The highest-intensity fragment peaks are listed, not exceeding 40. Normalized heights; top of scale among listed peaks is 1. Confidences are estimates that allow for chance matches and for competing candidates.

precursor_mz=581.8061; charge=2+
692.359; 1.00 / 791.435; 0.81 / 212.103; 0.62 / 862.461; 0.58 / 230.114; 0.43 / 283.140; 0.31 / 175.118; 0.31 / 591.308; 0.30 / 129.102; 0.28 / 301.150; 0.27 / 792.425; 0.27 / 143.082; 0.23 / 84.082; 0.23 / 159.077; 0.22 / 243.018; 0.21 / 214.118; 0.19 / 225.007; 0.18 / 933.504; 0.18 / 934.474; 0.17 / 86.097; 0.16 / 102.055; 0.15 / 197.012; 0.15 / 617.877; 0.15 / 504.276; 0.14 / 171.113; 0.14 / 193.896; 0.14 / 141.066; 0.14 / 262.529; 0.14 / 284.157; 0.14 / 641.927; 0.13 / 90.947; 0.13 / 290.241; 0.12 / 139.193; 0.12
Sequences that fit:
1. ASAAAVTSSLER [0.99]
Error: -1.1 ppm
Cleavages seen: 8 of 11
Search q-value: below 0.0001
Source protein: Uncharacterized protein (LtaPh_3408100, A0A640KRK2)
Residues: 358-369
Protein's organism: Leishmania tarentolae
Measured neutral mass: 1161.598 Da
What each peak is:
175.118: y(1)
504.276: y(4)
591.308: y(5)
692.359: y(6)
791.435: y(7)
862.461: y(8)
933.504: y(9)
159.077: b(2)
230.114: b(3)
301.150: b(4)
141.066: b(2)-H2O
212.103: b(3)-H2O
283.140: b(4)-H2O
143.082: AA internal
171.113: AV internal
214.118: AAA internal
86.097: imm(L/I)
102.055: imm(E)

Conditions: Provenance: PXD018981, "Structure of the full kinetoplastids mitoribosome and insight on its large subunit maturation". The study covers Leishmania tarentolae and Trypanosoma cruzi cruzi. Digestion was done with trypsin. The instrument was Q Exactive.